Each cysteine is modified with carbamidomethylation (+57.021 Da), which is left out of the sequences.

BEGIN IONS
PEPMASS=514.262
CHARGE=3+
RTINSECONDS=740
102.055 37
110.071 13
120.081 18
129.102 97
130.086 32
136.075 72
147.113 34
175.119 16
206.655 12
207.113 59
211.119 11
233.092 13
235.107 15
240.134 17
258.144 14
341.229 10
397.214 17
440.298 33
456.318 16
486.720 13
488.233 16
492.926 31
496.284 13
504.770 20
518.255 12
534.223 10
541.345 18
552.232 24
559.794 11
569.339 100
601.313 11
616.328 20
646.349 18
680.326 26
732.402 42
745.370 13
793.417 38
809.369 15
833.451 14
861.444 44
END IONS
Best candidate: ARIVEYEKEM(+15.99)EK
Conf.: confident
Chemical formula: C66H109N17O23S; Matched intensity: 71%; Cleavages seen: 8 of 11; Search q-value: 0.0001; Protein: ATP synthase peripheral stalk subunit d, mitochondrial (ATP5PD, O75947)
Fragment annotation:
| m/z | ion |
|---|---|
| 102.055 | Imm-E |
| 129.102 | y1-H2O |
| 130.086 | y1-NH3 |
| 136.075 | Imm-Y |
| 147.113 | y1 |
| 211.119 | b2-NH3 |
| 258.144 | y2-H2O |
| 341.229 | b3 |
| 440.298 | b4 |
| 486.720 | y7++ |
| 488.233 | y4-CH4SO |
| 492.926 | parent-CH4SO+++ |
| 534.223 | y4-H2O |
| 541.345 | a5 |
| 552.232 | y4 |
| 559.794 | b9++ |
| 569.339 | b5 |
| 616.328 | y5-CH4SO |
| 680.326 | y5 |
| 732.402 | b6 |
| 745.370 | y6-CH4SO |
| 809.369 | y6 |
| 833.451 | a7 |
| 861.444 | b7 |

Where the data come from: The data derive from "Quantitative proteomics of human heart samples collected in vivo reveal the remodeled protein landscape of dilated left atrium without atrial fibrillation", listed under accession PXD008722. The sample was taken from Homo sapiens. The sample: material: right atrium biopsy; clinical group: mitral valve regurgitation; fraction: 12. Digestion enzyme: trypsin. The measurements used Q Exactive as the mass spectrometer and HCD for fragmentation.